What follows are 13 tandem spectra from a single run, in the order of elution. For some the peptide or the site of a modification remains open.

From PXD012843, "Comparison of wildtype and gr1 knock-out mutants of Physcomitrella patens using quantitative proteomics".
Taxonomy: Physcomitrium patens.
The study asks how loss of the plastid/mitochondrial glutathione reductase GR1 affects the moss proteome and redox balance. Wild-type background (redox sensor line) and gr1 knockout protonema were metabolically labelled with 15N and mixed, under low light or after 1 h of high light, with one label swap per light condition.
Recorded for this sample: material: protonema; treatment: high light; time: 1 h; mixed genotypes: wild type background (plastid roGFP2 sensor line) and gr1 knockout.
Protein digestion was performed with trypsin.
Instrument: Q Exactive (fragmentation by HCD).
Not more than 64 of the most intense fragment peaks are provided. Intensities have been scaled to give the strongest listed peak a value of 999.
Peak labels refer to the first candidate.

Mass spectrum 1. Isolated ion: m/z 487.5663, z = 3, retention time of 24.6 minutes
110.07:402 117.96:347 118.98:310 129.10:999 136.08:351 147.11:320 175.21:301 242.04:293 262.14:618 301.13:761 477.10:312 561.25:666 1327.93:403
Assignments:
mz,ion
110.07,imm H
129.10,y1-H2O
136.08,imm Y
147.11,y1
262.14,y2
301.13,b2
561.25,y5
Best match: YHVENQKPSDDK with an M+1 precursor
How sure: 0.90
Close rivals: none found

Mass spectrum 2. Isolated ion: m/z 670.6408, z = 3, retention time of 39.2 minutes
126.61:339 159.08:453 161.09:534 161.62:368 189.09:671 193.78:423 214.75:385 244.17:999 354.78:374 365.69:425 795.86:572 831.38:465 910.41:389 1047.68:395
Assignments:
mz,ion
159.08,internal-SA
161.09,a2
189.09,b2
244.17,y2
795.86,y15++
831.38,y16++
910.41,y18++
Best match: TSSAASEGEETGKESPSEPK with an M+2 precursor
How sure: 0.60
Close rivals: other - 0.40

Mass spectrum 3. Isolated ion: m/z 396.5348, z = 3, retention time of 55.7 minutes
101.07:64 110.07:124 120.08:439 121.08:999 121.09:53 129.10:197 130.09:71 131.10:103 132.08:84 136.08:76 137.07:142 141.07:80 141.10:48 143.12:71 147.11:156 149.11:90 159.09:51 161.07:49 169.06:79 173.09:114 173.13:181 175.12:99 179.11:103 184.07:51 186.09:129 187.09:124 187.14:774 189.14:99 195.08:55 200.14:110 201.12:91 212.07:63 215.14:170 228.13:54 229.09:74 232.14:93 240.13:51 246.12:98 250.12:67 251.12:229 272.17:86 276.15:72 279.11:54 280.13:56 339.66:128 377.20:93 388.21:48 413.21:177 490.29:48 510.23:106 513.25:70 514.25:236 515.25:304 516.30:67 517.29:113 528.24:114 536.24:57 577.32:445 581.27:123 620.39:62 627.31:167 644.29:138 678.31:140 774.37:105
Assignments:
mz,ion
110.07,imm H
120.08,imm F
121.09,imm F isotope
129.10,y1-H2O
130.09,y1-NH3
147.11,y1
169.06,b2-NH3
186.09,b2
276.15,y2
413.21,b4
510.23,y4-H2O
528.24,y4
627.31,y5
774.37,b7
Best match: ANNLFVDHEK with an M+1 precursor
How sure: 0.99
Close rivals: none found

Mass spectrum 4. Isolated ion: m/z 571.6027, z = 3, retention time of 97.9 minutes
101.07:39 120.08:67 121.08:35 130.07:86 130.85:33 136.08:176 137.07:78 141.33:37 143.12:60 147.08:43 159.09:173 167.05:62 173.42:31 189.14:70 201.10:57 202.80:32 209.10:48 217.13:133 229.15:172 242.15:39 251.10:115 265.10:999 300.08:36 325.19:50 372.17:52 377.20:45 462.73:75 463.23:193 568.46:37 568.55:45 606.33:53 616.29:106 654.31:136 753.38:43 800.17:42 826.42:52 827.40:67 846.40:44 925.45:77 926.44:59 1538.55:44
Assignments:
mz,ion
136.08,imm Y
159.09,imm W
209.10,b2
372.17,b3
377.20,y3
654.31,y5
753.38,y6
Best match: AHYVTN(deam)SWVYNTEK
How sure: 0.60
Close rivals: other - 0.40

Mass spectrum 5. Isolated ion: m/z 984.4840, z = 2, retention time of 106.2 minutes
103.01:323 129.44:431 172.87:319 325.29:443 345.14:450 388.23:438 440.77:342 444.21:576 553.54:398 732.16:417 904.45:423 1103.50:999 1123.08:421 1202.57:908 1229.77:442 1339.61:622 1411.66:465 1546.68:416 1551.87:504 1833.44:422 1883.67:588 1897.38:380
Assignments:
mz,ion
345.14,b3
388.23,y3
444.21,b4
1103.50,y10
1202.57,y11
1339.61,y12
Best match: SEQVIAHVAEGDVEDVNR with an M+1 precursor
How sure: 0.90
Close rivals: none found

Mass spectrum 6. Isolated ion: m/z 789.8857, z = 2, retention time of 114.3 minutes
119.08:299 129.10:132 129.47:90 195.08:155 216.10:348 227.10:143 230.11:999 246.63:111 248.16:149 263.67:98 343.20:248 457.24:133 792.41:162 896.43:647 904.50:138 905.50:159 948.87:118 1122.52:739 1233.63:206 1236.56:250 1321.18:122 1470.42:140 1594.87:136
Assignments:
mz,ion
227.10,internal-PE
230.11,b2
343.20,b3
457.24,b4
896.43,y8
1122.52,y10
1236.56,y11
Best match: TQINPEPGFEYAGR
How sure: 0.85
Close rivals: other - 0.15

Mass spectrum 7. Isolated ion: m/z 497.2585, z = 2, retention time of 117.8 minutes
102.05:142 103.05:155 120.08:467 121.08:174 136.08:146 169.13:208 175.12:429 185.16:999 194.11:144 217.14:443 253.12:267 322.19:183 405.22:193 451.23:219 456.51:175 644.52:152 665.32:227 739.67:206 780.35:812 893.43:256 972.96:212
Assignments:
mz,ion
102.05,imm E
120.08,imm F
175.12,y1
185.16,a2
322.19,y2
451.23,y3
665.32,y5
780.35,y6
893.43,y7
Best match: VLDVDEFR with an M+1 precursor
How sure: 0.99
Close rivals: none found

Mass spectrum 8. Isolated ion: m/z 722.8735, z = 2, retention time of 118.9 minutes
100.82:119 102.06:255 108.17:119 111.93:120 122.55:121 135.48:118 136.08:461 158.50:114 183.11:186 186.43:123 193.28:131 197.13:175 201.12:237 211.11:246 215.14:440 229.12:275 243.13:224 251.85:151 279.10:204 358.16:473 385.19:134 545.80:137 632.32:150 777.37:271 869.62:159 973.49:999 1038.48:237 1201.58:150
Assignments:
mz,ion
102.06,a1
197.13,internal-PV
201.12,a2
211.11,b2-H2O
215.14,internal-EL-CO
229.12,b2
243.13,internal-EL
358.16,b3
777.37,y7
973.49,y9
Best match: EVELPVPSTETSR with an M+1 precursor
How sure: 0.85
Close rivals: other - 0.15

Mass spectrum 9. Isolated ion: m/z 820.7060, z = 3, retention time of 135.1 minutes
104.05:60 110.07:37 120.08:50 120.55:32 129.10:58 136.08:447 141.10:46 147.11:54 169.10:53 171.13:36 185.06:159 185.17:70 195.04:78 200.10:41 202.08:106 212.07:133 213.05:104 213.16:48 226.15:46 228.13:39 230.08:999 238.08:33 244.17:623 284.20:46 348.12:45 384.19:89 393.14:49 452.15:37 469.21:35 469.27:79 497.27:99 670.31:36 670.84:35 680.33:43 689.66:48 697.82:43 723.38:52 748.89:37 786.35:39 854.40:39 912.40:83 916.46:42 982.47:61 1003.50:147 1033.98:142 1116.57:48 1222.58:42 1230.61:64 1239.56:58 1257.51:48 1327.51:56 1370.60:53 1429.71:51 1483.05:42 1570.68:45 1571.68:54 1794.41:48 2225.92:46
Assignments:
mz,ion
104.05,imm M
110.07,imm H
129.10,y1-H2O
136.08,imm Y
141.10,internal-PA-CO
147.11,y1
169.10,internal-PA
202.08,a2
212.07,b2-H2O
213.05,b2-NH3
226.15,y2-H2O
228.13,internal-NI
230.08,b2
244.17,y2
384.19,internal-PATN
393.14,b3
497.27,internal-PATNI
689.66,y18+++
723.38,y6
982.47,y8
1033.98,y18++
1239.56,y10
1370.60,y11
1570.68,y13
1571.68,y13 isotope
Best match: DNYPATNIAEMQEMQNLHDPK with an M+1 precursor
How sure: 0.90
Close rivals: none found

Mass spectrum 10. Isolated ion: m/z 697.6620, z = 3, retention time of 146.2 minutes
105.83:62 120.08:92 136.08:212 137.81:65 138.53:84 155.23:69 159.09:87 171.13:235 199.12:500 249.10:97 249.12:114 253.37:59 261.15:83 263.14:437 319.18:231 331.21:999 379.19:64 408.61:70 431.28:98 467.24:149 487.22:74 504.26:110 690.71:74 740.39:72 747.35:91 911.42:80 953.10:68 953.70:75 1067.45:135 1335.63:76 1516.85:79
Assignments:
mz,ion
136.08,imm Y
159.09,imm W
261.15,y2
487.22,y4-NH3
504.26,y4
747.35,y6
1067.45,b10
Best match: HTVALDEDGELYGWGWNK with an M+1 precursor
How sure: 0.60
Close rivals: other - 0.40

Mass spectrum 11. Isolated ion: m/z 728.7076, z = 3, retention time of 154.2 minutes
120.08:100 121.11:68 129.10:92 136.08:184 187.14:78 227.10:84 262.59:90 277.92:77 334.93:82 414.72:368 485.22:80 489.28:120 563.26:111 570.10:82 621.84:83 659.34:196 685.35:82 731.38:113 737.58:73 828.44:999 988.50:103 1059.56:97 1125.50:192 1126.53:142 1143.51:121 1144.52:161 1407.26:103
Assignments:
mz,ion
136.08,imm Y
414.72,y7++
563.26,b9-H2O++
731.38,y6
828.44,y7
1125.50,b9-H2O
1143.51,b9
1144.52,b9 isotope
Best match: YTYKDEELTLVPSVSWPR with an M+1 precursor
How sure: 0.60
Close rivals: other - 0.40

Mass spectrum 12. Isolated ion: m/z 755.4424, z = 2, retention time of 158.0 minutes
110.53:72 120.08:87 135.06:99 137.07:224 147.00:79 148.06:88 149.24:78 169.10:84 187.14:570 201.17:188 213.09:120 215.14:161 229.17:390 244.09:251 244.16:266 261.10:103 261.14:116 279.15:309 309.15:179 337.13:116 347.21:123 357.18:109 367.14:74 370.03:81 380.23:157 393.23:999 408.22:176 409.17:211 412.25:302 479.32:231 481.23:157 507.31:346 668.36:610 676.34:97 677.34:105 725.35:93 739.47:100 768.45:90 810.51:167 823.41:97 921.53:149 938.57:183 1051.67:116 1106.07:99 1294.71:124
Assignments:
mz,ion
187.14,a2
215.14,b2
244.16,y2
357.18,internal-LNE
412.25,y4
739.47,y7
810.51,y8
921.53,y9-NH3
938.57,y9
1051.67,y10
Best match: TLNELQALLTPAPK with an M+1 precursor
How sure: 0.98
Close rivals: none found

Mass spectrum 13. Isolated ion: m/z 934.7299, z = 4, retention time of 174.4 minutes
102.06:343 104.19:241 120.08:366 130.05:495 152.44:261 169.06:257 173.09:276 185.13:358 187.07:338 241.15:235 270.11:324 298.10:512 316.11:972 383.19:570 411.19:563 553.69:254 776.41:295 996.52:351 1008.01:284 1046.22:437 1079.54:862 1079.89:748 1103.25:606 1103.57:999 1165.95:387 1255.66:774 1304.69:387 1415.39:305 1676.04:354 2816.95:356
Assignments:
mz,ion
102.06,a1
120.08,imm F
169.06,b2-H2O
187.07,b2
298.10,b3-H2O
316.11,b3
411.19,b4-H2O
776.41,y7
996.52,y26+++
1103.57,y19-H2O++
1304.69,y23++
Best match: EGEIATFESYVALTHQLKPFPEEITQSDSQLVK with an M+1 precursor
How sure: 0.60
Close rivals: other - 0.40